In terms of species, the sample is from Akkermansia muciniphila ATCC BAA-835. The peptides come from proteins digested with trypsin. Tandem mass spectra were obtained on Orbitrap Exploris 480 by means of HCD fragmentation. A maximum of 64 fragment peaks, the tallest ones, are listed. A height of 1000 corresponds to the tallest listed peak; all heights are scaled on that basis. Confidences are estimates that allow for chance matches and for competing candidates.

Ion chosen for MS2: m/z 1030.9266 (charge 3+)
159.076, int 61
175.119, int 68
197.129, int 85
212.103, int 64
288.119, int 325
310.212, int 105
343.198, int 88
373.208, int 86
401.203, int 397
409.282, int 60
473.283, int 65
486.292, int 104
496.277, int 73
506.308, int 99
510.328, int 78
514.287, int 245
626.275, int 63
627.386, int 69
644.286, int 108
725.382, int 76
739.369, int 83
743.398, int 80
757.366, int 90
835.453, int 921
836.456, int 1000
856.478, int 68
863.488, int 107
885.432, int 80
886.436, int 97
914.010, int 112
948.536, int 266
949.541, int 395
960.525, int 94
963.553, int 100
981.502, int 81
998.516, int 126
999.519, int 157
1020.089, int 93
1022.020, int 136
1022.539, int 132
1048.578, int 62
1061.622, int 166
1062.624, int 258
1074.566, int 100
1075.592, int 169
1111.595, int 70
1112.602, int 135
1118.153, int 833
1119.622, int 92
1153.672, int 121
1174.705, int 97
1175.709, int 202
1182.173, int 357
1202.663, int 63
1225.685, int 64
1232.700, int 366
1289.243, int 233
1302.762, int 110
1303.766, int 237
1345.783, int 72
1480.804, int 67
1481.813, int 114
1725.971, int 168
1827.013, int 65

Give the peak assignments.
159.076 b2; 175.119 y1; 288.119 b3; 310.212 int PVI; 343.198 int LTGA; 373.208 a4; 401.203 b4; 409.282 int PVIV; 486.292 a5; 496.277 b5-H2O; 506.308 y4; 510.328 int PVIVT; 514.287 b5; 856.478 b9; 914.010 y16 2+; 960.525 y8; 963.553 y17 2+; 1020.089 y18 2+; 1074.566 y9; 1118.153 y20 2+; 1153.672 y21 2+; 1182.173 y22 2+; 1202.663 y10; 1232.700 y23 2+; 1289.243 y24 2+; 1345.783 y25 2+; 1725.971 y15; 1827.013 y16

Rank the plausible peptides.
TGEIILTGAPVIVTPDVIVKNPNKDAFIR - 99%

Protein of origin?
Organic solvent tolerance-like N-terminal domain-containing protein (Amuc_0678, B2UPY0), residues 255 to 283.